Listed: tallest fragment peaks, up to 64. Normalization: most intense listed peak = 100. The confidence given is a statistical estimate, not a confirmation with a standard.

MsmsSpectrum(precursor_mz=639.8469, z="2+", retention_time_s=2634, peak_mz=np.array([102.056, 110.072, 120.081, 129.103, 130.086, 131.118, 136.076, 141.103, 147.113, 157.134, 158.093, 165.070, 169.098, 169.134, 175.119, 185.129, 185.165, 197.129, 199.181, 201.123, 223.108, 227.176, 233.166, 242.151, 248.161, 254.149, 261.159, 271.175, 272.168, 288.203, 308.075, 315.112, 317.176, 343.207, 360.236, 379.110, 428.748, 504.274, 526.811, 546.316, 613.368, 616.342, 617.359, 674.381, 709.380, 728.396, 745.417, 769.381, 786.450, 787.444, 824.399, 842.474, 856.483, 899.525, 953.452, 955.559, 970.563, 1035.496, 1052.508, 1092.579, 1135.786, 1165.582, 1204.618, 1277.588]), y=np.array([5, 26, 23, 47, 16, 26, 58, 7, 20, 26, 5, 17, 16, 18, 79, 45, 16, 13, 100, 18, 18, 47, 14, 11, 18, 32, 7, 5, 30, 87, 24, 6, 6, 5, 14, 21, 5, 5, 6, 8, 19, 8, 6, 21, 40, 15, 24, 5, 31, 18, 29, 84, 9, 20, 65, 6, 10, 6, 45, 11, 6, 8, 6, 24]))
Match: LLVEDYWGKR
ID confidence: very strong
Next best: none
Precursor mass error: +1.9 ppm | Share of listed intensity explained: 35% | Bonds covered: 7 of 9 | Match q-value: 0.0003 | Source protein: Flagellar filament outer layer protein FlaA (TPE_2526, S6A1Z4) | Precursor neutral mass: 1277.679 Da | Order not fixed by the main ion series: G8-K9
Interpreted peaks: 102.056 = imm. E, 136.076 = imm. Y, 158.093 = y1-17, 175.119 = y1, 199.181 = a2, 227.176 = b2, 343.207 = y3-17, 360.236 = y3, 546.316 = y4, 709.380 = y5, 824.399 = y6, 953.452 = y7, 1035.496 = y8-17, 1052.508 = y8

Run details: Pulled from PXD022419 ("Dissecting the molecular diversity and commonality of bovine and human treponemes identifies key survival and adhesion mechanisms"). The sample: organism: Treponema pedis; material: cell pellet. Protein cleavage by trypsin. For these measurements the instrument was Q Exactive.